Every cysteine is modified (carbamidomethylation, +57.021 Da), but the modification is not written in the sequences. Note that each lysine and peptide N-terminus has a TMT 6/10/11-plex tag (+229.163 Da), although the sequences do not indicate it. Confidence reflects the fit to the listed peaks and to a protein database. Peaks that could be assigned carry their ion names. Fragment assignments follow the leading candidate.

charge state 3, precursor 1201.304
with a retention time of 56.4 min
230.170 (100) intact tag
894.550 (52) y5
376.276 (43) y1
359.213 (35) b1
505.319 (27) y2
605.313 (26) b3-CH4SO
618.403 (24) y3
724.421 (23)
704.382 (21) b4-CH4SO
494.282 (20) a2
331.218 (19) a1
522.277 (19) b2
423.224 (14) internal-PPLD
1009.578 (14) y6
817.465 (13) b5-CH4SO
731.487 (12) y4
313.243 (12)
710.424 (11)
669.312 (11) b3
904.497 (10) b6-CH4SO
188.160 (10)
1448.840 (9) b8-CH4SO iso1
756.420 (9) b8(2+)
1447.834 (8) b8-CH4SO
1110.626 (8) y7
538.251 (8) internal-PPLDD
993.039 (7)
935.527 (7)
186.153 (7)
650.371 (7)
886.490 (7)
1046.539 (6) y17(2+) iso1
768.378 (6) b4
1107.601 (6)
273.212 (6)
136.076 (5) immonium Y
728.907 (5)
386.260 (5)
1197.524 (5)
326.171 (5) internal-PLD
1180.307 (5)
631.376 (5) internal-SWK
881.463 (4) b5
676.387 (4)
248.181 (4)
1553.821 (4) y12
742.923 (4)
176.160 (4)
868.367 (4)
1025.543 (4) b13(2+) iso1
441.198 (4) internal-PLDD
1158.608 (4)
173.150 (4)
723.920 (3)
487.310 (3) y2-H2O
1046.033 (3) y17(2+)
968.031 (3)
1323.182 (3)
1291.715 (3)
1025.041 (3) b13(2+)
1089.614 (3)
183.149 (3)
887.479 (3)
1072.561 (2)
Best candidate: EYM[Oxidation]VISWKPPLDDGGSEITN[Deamidated]YIIEK (confidence 0.99)
PTMs: oxidation on M3 and deamidation on N20
Theoretical neutral mass: 3600.8882 Da
Bond coverage: 14 of 24
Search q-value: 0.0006
Protein's organism: Mus musculus
Stretches of unproven order: S6-K8, P9-D13, G14-I18

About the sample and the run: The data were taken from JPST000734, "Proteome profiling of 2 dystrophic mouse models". The sample derives from Mus musculus. Sample conditions: strain: C57BL/6 background; material: tibialis anterior muscle; health: mixed: healthy and Duchenne muscular dystrophy models; multiplexed genotypes: wild type, mdx, mdx52 (3 mice each); fraction: IEF fraction 13. The protein sample was treated with trypsin for digestion. Data were collected with HCD fragmentation on Q Exactive.